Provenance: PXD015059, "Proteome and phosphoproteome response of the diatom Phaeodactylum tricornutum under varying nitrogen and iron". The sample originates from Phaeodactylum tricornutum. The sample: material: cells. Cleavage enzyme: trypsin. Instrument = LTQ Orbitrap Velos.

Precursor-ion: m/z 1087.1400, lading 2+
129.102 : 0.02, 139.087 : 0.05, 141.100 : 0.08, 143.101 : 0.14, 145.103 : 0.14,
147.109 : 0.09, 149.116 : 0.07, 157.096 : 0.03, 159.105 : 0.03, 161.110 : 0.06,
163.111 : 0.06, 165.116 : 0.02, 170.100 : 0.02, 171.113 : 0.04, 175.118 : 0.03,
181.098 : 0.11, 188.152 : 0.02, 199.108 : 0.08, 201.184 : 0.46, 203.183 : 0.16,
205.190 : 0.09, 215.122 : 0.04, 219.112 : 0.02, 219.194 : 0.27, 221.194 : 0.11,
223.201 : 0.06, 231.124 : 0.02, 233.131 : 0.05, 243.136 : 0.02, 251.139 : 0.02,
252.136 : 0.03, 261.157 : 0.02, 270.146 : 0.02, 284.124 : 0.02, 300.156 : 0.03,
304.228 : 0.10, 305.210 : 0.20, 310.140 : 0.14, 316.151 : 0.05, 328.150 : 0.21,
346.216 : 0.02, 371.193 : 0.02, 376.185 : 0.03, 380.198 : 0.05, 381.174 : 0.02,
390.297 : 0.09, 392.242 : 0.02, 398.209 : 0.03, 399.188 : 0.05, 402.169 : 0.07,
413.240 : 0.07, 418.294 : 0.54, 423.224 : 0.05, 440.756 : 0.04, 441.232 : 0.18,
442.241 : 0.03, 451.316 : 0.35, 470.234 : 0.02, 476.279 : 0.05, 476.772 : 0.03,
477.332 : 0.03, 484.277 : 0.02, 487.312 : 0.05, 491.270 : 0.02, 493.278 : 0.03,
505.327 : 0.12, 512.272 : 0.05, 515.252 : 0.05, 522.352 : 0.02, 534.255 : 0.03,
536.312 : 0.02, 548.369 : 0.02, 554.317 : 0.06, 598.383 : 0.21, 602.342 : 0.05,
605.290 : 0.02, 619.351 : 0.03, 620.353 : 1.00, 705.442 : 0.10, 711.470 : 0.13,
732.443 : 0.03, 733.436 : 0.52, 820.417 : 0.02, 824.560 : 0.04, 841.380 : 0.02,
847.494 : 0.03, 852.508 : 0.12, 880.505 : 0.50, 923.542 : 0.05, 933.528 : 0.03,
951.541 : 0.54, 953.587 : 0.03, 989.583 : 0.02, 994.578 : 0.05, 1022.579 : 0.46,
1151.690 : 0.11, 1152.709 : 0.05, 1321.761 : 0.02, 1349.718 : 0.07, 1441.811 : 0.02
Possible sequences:
- [+304.2054]-LSDLFAAPTEILFK[+304.2054] | near certain
Explained intensity: 65%; Bonds covered: 12 of 13; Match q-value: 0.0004; From protein: UBX domain-containing protein (PTTT1_LOCUS4236, A0A8J9X171); Residues: 173-186; Measured neutral mass: 2172.265 Da
What each peak is: {"internal-PT-CO": 171.113, "internal-PT-H2O": 181.098, "internal-PT": 199.108, "internal-FA": 219.112, "internal-LF": 261.157, "internal-APT": 270.146, "cleaved tag": 305.210, "internal-PTE-H2O": 310.140, "internal-SDL": 316.151, "internal-PTE": 328.150, "internal-DLF": 376.185, "a1": 390.297, "internal-APTE": 399.188, "b1": 418.294, "internal-PTEI": 441.232, "y1": 451.316, "a2": 477.332, "b2-H2O": 487.312, "b2": 505.327, "internal-PTEIL": 554.317, "y2": 598.383, "b3-H2O": 602.342, "b3": 620.353, "a4": 705.442, "y3": 711.470, "b4": 733.436, "a5": 852.508, "b5": 880.505, "a6": 923.542, "b6-H2O": 933.528, "b6": 951.541, "y5": 953.587, "a7": 994.578, "b7": 1022.579, "y7": 1151.690, "b10": 1349.718}